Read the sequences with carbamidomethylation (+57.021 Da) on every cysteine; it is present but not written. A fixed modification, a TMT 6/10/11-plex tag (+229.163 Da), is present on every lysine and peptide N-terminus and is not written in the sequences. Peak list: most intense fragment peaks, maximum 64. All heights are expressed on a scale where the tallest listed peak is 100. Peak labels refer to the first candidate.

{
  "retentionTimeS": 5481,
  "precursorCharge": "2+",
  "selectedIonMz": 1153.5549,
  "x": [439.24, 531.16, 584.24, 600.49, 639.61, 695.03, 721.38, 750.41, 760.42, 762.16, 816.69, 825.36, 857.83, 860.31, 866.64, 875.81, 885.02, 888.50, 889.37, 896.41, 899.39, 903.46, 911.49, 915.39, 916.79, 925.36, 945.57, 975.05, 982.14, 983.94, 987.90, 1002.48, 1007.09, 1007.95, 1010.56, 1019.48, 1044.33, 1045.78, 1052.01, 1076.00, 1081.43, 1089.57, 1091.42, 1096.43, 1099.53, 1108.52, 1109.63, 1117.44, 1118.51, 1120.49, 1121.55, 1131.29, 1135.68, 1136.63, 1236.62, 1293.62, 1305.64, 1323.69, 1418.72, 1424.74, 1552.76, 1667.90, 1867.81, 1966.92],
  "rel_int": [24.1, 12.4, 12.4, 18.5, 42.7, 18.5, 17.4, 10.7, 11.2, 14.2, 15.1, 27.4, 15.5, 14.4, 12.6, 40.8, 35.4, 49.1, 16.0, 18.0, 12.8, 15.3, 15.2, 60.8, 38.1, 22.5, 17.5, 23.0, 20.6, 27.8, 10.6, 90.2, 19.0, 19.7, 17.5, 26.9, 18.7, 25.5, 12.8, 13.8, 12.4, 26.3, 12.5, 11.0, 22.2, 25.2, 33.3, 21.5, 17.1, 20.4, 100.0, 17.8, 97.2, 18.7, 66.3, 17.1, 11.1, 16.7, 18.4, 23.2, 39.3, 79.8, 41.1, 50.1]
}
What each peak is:
ion	m/z
y4	439.24
b3	600.49
y6	639.61
b4	760.42
b5	888.50
b5 13C	889.37
b6	945.57
y18++	975.05
b7	1002.48
a8	1121.55
b9	1236.62
b10-H2O	1305.64
b10	1323.69
y14	1418.72
b11	1424.74
b12	1552.76
b13	1667.90
b15	1867.81
b16	1966.92
First choice: QQNCQGGFSSTQDTVVALH
Estimated probability: 99%
Mods: only the fixed ones
Chemical formula: C93[13C]4H153N28[15N]O34S
Calculated mass: 2305.0960 Da
Mass error: -0.3 ppm
Share of listed intensity explained: 43%
Bond coverage: 13 of 18
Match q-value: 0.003
Source protein: Alpha-2-macroglobulin (A2M, Q7SIH1)

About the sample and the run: The sample was taken from Mus musculus. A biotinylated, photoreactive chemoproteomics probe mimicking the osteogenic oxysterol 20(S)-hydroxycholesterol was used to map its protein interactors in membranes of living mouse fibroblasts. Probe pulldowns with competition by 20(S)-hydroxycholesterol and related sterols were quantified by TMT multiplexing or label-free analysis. Conditions of this sample: strain: NIH3T3; material: cell lysate; extract: biotinylated 20(S)-hydroxycholesterol probe pulldown; method: TMT6plex labelling, real-time search. Protein digestion was performed with trypsin. Fragmentation was carried out by CID. Fragment m/z values are accurate only to about 0.5.